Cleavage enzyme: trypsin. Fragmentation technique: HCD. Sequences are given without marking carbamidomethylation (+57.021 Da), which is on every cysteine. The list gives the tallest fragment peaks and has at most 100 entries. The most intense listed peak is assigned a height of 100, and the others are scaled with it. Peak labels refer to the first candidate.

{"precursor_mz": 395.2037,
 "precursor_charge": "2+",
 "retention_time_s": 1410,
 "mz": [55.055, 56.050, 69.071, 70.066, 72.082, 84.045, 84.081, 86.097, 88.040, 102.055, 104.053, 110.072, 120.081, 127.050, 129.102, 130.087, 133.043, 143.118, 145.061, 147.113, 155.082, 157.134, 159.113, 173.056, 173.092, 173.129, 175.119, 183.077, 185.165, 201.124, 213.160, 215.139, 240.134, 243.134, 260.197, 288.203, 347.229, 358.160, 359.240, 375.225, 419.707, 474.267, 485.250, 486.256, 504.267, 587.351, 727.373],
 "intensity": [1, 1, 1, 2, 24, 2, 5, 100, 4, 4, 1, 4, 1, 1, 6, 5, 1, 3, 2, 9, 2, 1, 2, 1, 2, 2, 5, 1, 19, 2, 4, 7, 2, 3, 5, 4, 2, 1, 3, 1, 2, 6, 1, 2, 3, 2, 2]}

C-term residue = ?
Lysine, i.e. K.

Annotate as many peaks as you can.
imm. E-H2O at 84.045; imm. K-NH3 at 84.081; imm. L/I at 86.097; a1 at 88.040; imm. E at 102.055; y1-H2O at 129.102; y1-NH3 at 130.087; a2 at 145.061; y1 at 147.113; b2 at 173.056; LE-CO internal at 215.139; LE internal at 243.134; y2 at 260.197; LED internal at 358.160; y3 at 375.225; y4-H2O at 486.256; y4 at 504.267

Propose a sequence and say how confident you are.
#1 DGLEDIK 99%

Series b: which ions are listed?
b2.

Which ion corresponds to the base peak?
m/z 86.097 represents imm. L/I, namely the immonium ion of leucine or isoleucine.

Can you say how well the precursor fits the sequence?
Calc. m/z 395.2031, error +1.6 ppm.

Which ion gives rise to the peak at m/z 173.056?
m/z 173.056 is labelled b2, which refers to the first 2 residues (DG), charge 1+.